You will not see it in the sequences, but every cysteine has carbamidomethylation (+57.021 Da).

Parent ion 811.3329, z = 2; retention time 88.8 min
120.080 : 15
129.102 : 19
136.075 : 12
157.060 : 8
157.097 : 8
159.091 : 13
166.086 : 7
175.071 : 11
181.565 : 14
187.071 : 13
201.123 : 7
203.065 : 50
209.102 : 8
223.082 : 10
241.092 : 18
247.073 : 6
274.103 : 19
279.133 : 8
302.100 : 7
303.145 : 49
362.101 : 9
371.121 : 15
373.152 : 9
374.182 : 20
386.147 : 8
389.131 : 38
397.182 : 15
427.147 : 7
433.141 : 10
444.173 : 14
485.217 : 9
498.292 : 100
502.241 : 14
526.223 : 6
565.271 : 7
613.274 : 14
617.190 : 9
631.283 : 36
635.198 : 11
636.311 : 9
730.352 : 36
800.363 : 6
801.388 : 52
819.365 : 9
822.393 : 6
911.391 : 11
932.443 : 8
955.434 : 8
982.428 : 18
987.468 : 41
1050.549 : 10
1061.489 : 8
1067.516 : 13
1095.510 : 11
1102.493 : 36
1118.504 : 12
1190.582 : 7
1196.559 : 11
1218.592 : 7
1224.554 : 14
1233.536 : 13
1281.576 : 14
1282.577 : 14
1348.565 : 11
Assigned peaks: 166.086 (y1 +F) | 303.145 (y2 +H) | 374.182 (y3 +A) | 502.241 (y4 +Q) | 631.283 (y5 +E) | 730.352 (y6 +V) | 801.388 (y7 +A) | 987.468 (y8 +W) | 1102.493 (y9 +D) | 1233.536 (y10 +M) | 1348.565 (y11 +D) | 203.065 (b2 +SD) | 274.103 (b3 +A) | 389.131 (b4 +D) | 635.198 (b6 +MD) | 485.217 (y4-17) | 613.274 (y5-18) | 371.121 (b4-18) | 617.190 (b6-18) | 175.071 (a2) | 187.071 (internal-DA) | 209.102 (internal-AH) | 247.073 (internal-DM) | 302.100 (internal-DAD) | 362.101 (internal-DMD) | 373.152 (internal-DWA) | 433.141 (internal-DADM) | 120.080 (immonium F) | 159.091 (immonium W)
Proposed peptide: SDADMDWAVEQAHF (99%)
Chemical formula: C70H96N18O25S
Matched intensity: 56%
Taxon: Homo sapiens
Neutral mass: 1620.651 Da
Specificity: one end was not made by the enzyme

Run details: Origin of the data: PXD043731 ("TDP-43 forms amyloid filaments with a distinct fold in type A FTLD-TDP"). Species: Homo sapiens. Protease used: chymotrypsin. Measured on Orbitrap Eclipse (HCD).